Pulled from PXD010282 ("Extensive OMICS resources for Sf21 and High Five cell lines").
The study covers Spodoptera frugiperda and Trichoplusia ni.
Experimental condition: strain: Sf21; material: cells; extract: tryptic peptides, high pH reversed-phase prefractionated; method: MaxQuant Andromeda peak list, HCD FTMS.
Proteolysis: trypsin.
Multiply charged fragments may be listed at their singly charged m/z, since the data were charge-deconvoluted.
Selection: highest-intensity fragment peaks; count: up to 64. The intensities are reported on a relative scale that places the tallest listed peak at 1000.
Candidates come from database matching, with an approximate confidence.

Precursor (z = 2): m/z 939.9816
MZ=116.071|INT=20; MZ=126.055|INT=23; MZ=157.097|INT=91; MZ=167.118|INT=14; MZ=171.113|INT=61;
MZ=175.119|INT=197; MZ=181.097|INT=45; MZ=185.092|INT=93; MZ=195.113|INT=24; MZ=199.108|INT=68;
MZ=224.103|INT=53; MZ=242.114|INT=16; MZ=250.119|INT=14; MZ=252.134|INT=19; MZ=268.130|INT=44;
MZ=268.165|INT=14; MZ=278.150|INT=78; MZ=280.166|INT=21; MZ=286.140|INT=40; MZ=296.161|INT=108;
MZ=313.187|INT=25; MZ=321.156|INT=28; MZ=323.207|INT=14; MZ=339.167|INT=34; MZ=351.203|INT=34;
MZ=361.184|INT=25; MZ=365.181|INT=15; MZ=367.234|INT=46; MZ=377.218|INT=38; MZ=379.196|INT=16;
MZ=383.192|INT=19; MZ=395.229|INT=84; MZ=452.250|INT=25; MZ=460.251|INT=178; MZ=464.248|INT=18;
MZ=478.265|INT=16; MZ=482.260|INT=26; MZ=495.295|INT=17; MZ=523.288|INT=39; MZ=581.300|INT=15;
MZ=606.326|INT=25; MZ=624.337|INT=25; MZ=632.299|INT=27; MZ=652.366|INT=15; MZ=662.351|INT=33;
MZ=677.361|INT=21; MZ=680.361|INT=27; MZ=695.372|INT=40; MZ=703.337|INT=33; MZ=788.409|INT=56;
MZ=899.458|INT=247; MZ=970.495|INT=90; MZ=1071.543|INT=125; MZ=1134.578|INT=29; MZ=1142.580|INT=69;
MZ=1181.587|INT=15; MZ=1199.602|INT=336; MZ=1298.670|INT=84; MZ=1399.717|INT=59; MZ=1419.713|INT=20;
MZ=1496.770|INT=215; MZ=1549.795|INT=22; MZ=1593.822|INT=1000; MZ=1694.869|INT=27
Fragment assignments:
175.119	y1 +R
361.184	y3 +AD
460.251	y4 +V
632.299	y6 +GD
703.337	y7 +A
899.458	y9 +PV
970.495	y10 +A
1071.543	y11 +T
1142.580	y12 +A
1199.602	y13 +G
1298.670	y14 +V
1399.717	y15 +T
1496.770	y16 +P
1593.822	y17 +P
1694.869	y18 +T
185.092	b2 +SP
286.140	b3 +T
383.192	b4 +P
680.361	b7 +PTV
1419.713	b16
1181.587	y13-H2O
788.409	y17-H2O++
268.130	b3-H2O
365.181	b4-H2O
662.351	b7-H2O
157.097	a2
652.366	a7
167.118	int(PP-CO)
171.113	int(VA)
181.097	int(PT-H2O)
195.113	int(PP)
199.108	int(PT)
268.165	int(APV)
278.150	int(PTP-H2O)
296.161	int(PTP)
395.229	int(PPTV)
452.250	int(PPTVG)
523.288	int(PPTVGA)
First choice: SPTPPTVGATAPVAGDVADR [confident]
Modifications: none
Calculated mass: 1877.9483 Da
Error: +0.2 ppm
Matched intensity: 85%
Cleavages seen: 15 of 19
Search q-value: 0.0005
Specificity: one end was not made by the enzyme
Order not fixed by the main ion series: S1-P2, P12-V13, G15-D16, A18-D19